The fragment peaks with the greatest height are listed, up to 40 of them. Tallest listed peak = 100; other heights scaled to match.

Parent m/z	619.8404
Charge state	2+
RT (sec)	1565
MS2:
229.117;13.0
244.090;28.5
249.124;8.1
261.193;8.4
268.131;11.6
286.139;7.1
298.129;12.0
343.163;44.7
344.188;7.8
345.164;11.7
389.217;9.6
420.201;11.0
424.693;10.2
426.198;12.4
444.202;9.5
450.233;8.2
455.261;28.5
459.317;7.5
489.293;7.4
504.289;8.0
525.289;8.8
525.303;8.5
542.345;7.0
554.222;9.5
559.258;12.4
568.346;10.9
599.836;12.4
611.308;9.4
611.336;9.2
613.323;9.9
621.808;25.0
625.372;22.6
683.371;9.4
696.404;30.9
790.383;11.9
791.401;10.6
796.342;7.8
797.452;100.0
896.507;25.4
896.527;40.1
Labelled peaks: 455.261 [y4]; 568.346 [y5]; 625.372 [y6]; 696.404 [y7]; 797.452 [y8]; 896.527 [y9]; 244.090 [b3]; 343.163 [b4]; 489.293 [y10-H2O^2+]; 611.336 [parent-NH3^2+]; 229.117 [internal EV]; 268.131 [internal GEV-H2O]; 286.139 [internal GEV]
Matches:
* GGEVVTAGLPNPK (almost certain, 99%)
Calculated monoisotopic mass: 1237.6667 Da; Precursor mass error: -0.3 ppm; Explained intensity: 55%; Protein's organism: Brucella abortus; Neutral mass: 1237.666 Da

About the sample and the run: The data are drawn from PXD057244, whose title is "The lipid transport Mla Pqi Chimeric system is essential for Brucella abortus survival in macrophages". Source organism: Brucella abortus. Sample conditions: material: cell lysate; extract: Strep-tag affinity pull-down of MpcA (MagStrep XT beads). The proteins had been digested by trypsin. The instrument in this experiment was timsTOF Pro.